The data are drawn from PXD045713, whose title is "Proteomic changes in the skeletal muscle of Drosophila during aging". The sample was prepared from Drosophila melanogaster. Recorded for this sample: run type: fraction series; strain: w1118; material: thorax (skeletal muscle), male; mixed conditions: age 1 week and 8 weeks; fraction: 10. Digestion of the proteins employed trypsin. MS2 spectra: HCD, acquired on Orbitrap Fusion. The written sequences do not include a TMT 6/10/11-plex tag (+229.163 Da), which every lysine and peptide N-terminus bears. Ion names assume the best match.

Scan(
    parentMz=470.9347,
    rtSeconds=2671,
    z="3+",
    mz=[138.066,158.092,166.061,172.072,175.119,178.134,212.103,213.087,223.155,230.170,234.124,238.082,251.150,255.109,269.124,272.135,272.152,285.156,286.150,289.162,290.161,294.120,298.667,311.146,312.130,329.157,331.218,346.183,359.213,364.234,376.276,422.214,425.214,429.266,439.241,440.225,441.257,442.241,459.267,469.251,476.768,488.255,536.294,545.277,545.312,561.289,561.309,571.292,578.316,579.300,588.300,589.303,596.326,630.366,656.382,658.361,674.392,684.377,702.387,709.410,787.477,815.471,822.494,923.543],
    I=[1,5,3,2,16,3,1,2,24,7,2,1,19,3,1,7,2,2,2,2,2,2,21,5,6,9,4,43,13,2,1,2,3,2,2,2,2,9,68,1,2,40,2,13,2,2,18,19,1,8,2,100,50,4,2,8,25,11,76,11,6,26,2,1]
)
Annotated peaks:
158.092,y1-NH3
172.072,internal GN
175.119,y1
223.155,internal IH-CO
230.170,whole tag
251.150,internal IH
272.135,y2-NH3
285.156,internal IGN
289.162,y2
298.667,y5²⁺
329.157,y3-NH3
331.218,a1
346.183,y3
359.213,b1
364.234,internal LIH
422.214,internal HIGN
441.257,y4-H2O
442.241,y4-NH3
459.267,y4
476.768,b6²⁺
488.255,b2
561.309,a3
571.292,b3-H2O
579.300,y5-NH3
589.303,b3
596.326,y5
674.392,a4
684.377,b4-H2O
702.387,b4
709.410,y6
787.477,a5
815.471,b5
822.494,y7
923.543,y8
Top hit: EETLIHIGNR
Conf.: near certain
Modifications: only the fixed ones; Chemical formula: C58[13C]4H104N17[15N]O19; Calculated monoisotopic mass: 1409.7830 Da; Share of listed intensity explained: 89%; Protein's organism: Drosophila melanogaster; Order not fixed by the main ion series: none